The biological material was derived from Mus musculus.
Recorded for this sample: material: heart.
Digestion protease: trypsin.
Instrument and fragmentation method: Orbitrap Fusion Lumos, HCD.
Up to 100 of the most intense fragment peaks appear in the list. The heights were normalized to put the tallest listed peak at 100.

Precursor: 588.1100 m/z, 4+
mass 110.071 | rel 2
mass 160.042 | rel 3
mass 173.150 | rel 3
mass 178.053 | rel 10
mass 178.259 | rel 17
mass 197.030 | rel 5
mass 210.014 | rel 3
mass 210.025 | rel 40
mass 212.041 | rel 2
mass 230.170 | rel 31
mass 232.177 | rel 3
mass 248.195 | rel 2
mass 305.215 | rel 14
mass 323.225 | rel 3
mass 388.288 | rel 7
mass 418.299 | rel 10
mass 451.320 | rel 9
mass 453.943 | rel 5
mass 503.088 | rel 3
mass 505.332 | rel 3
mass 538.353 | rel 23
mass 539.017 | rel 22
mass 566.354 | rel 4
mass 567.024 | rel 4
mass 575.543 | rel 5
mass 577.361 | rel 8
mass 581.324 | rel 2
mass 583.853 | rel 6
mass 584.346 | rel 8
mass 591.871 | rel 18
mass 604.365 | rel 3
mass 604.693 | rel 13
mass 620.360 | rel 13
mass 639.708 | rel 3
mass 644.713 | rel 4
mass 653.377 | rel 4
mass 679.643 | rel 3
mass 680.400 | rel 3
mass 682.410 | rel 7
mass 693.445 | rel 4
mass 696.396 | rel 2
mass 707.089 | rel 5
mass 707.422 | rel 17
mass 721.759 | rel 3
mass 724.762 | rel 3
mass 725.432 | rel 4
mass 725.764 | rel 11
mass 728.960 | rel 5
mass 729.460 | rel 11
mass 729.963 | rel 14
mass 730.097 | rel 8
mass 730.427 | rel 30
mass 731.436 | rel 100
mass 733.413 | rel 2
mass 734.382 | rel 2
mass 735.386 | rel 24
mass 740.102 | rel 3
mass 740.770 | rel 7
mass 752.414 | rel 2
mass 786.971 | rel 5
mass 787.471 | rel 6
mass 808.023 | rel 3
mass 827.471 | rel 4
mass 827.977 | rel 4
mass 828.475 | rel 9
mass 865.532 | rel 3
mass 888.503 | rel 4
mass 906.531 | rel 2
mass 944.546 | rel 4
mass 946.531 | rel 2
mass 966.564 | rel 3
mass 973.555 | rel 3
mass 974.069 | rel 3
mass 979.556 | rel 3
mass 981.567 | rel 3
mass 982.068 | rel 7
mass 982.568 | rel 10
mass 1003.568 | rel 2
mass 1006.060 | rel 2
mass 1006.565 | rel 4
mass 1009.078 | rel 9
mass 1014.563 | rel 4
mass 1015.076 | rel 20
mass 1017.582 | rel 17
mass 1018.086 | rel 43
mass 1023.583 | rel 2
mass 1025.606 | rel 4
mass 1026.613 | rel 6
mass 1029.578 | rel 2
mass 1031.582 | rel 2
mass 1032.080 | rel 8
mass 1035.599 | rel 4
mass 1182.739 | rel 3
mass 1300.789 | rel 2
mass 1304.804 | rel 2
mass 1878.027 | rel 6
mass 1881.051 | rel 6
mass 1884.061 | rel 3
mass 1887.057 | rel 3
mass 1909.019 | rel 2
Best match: [+304.2071]-LSDDK[+304.2071]PK[+304.2071]DSK[+304.2071] (very high, 99%)
PTMs: a TMTpro tag on the N-terminus, a TMTpro tag on K5, a TMTpro tag on K7 and a TMTpro tag on K10 | Monoisotopic mass: 2348.4058 Da | Mass error: +2.2 ppm | Bond coverage: 8 of 9 | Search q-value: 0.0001 | From protein: Peptidyl-prolyl cis-trans isomerase FKBP3 (Fkbp3, Q62446) | Position in protein: 90-99 | Species: Mus musculus | Observed mass: 2348.411 Da | Residues whose order the peaks leave open: P6-K7
Fragment ions:
735.39 → b4
538.35 → y2
539.02 → y6³⁺
591.87 → y5²⁺
305.22 → cleaved tag
620.36 → b3
604.69 → b8³⁺
418.30 → b1
451.32 → y1
584.35 → b5²⁺
577.36 → y7³⁺
583.85 → p-NH3⁴⁺
644.71 → y9³⁺
653.38 → y3
566.35 → b7³⁺
966.56 → y9²⁺
1182.74 → y5
505.33 → b2
865.53 → y7²⁺
808.02 → y6²⁺
906.53 → b8²⁺